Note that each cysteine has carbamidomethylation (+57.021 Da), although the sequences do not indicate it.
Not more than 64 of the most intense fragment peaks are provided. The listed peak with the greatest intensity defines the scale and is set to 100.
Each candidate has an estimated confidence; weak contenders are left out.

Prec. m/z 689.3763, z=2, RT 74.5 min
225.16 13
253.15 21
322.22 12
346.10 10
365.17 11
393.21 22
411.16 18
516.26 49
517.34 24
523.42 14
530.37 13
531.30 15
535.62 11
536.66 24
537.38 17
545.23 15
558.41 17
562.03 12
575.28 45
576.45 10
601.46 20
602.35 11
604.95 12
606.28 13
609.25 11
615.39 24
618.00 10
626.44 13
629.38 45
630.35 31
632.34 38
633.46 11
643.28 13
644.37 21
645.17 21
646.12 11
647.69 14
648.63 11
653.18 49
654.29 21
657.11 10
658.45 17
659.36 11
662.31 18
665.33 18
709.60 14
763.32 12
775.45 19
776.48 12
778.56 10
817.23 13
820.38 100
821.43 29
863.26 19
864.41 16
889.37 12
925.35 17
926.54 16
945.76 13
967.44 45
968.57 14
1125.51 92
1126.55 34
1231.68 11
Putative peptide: (+26)-LLSAFGMEVTGVK
Assignment confidence: likely, 80%
Other possibilities: none
Fragment ions: a2 (225.16) | b2 (253.15) | b3-H2O (322.22) | b4-H2O (393.21) | b4 (411.16) | a5 (530.37) | b5 (558.41) | b6 (615.39) | y6 (632.34) | y6 isotope (633.46) | y7 (763.32) | y8 (820.38) | y8 isotope (821.43) | y9 (967.44) | y9 isotope (968.57) | y11 (1125.51) | y11 isotope (1126.55) | b12 (1231.68)

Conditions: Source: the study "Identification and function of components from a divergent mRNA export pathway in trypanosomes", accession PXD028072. The biological source of the sample is Trypanosoma cruzi Dm28c. Sample details: strain: Dm28c; genotype: wild type. The sample was digested using trypsin. The peptides were measured on LTQ Orbitrap XL ETD. Fragment tolerance: 0.5 m/z.